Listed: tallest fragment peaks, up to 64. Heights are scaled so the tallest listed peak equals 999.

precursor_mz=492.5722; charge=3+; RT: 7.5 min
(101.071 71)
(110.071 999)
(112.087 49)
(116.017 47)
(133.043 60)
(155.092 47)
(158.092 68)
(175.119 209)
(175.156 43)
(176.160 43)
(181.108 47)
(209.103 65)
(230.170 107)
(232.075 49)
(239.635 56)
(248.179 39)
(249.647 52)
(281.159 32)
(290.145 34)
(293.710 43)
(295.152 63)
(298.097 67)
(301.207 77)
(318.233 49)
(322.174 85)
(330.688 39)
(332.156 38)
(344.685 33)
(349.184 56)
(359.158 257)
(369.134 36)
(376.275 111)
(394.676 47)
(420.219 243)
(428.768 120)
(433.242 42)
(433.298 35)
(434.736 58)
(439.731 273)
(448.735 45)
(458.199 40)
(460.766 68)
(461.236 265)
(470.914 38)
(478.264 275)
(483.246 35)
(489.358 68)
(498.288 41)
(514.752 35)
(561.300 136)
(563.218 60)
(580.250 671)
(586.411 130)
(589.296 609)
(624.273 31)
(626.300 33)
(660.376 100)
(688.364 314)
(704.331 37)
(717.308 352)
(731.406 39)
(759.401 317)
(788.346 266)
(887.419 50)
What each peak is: y1 (175.119) | y3 (349.184) | y4 (420.219) | y5 (580.250) | y6 (717.308) | y6++ (359.158) | y7 (788.346) | y7++ (394.676) | y8 (887.419) | b1 (301.207) | b2 (461.236) | b3 (589.296) | b4 (688.364) | b5 (759.401) | b6++ (448.735) | y1-NH3 (158.092) | y3-NH3 (332.156) | y5-NH3 (563.218) | b6-H2O++ (439.731) | a2 (433.242) | a3 (561.300) | a5 (731.406) | internal AH-CO (181.108) | internal AH (209.103) | internal C[Carbamidomethyl]A (232.075) | internal HC[Carbamidomethyl] (298.097) | internal AHC[Carbamidomethyl] (369.134) | immonium Q (101.071) | immonium H (110.071) | immonium R-NH3 (112.087) | immonium C(cam) (133.043) | whole tag (230.170)
Likeliest peptide: [TMT6plex]-AC[Carbamidomethyl]QVAHC[Carbamidomethyl]ASSR
Match confidence: 99%
Chemical formula: C55[13C]4H99N20[15N]O19S2 | Calculated monoisotopic mass: 1474.6972 Da | Matched intensity: 75% | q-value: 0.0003 | Protein: histone acetyltransferase (CREBBP, A0A8V0YW69) | Protein positions: 406-416 | Organism: Gallus gallus | Precursor neutral mass: 1474.695 Da

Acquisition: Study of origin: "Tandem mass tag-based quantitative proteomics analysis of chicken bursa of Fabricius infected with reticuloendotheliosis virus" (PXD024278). The specimen is from Gallus gallus. Conditions of this sample: strain: specific-pathogen-free chicken; material: bursa of Fabricius; fraction: 8. The proteins underwent trypsin digestion. MS2 spectra: HCD, acquired on Q Exactive Plus.